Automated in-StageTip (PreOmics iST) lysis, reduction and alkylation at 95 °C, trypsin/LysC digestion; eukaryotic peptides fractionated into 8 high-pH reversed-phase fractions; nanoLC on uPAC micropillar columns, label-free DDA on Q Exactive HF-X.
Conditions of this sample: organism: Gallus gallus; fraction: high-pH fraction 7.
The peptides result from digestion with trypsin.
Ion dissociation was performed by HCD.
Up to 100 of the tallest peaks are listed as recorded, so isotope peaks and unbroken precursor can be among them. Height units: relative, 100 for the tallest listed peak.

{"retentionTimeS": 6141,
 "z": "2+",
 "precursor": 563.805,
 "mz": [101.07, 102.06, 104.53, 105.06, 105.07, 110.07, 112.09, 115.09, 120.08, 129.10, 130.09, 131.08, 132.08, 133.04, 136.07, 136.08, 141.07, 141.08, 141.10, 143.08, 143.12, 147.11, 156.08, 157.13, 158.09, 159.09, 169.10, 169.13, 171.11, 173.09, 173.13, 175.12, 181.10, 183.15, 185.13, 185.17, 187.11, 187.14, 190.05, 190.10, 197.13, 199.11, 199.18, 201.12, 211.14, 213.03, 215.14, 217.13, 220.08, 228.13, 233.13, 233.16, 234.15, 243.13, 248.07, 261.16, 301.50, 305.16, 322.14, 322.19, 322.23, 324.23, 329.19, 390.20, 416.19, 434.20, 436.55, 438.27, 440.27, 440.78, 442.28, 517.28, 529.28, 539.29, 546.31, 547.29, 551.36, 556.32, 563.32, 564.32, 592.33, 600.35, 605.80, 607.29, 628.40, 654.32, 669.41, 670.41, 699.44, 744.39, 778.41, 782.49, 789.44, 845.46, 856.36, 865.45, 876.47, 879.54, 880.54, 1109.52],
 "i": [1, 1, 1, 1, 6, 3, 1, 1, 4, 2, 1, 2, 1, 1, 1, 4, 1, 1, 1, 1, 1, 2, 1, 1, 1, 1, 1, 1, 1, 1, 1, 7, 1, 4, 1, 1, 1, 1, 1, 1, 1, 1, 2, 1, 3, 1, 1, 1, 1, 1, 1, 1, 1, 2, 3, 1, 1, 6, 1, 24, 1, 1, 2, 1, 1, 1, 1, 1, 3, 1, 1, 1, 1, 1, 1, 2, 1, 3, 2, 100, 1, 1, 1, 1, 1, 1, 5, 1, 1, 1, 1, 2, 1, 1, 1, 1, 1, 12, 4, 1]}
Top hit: SC(cam)PIINIPGR
Match confidence: 0.99
Also possible: n/a
Chemical formula: C48H83N15O14S | Backbone bonds with an ion: 7 of 9 | From protein: Putative ATP-dependent RNA helicase DHX57 (DHX57, A0A8V0Z1F9) | Species: Gallus gallus | Neutral mass: 1125.595 Da | Cleavage: one end was not made by the enzyme
Annotation:
175.12,y1
329.19,y3
442.28,y4
556.32,y5
669.41,y6
782.49,y7
879.54,y8
440.27,y8^2+
248.07,b2
158.09,y1-NH3
539.29,y5-NH3
220.08,a2
324.23,int. PII
438.27,int. PIIN
551.36,int. PIINI
112.09,imm(R-NH3)
133.04,imm(C(cam))
440.78,y8^2+ M+1
670.41,y6 M+1
880.54,y8 M+1